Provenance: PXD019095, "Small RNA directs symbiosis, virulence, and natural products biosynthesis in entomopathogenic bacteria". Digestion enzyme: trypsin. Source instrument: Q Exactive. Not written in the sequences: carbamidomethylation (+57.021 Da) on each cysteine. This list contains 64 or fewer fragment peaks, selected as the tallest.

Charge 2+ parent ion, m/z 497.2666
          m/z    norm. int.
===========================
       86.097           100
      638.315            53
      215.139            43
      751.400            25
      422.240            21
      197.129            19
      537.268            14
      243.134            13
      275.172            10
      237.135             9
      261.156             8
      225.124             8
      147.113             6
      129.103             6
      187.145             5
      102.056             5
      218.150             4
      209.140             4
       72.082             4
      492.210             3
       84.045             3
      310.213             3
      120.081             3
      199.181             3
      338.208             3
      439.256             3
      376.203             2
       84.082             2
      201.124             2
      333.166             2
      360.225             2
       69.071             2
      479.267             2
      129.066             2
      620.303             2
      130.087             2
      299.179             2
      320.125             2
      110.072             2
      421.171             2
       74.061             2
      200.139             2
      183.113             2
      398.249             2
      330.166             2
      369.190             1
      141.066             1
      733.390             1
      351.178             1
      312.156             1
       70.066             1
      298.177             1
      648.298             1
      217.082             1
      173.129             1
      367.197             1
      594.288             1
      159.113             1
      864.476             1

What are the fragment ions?
86.097 imm L/I
638.315 y6
215.139 a2
751.400 y7
422.240 y4
537.268 y5
243.134 b2
275.172 y3
225.124 b2-H2O
147.113 y1
129.103 y1-H2O
102.056 a1
218.150 y2
84.045 imm E-H2O
120.081 imm F
338.208 b3-H2O
439.256 b4-H2O
376.203 y7^2
84.082 imm K-NH3
201.124 y2-NH3
129.066 internal GA
620.303 y6-H2O
130.087 y1-NH3
320.125 internal DFG
421.171 internal TDFG
74.061 imm T
200.139 y2-H2O
330.166 internal ITD
733.390 y7-H2O
312.156 internal ITD-H2O
217.082 internal TD
367.197 y7-H2O^2
864.476 y8

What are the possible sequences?
ELITDFGAK [0.99]

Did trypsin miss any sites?
Zero missed sites.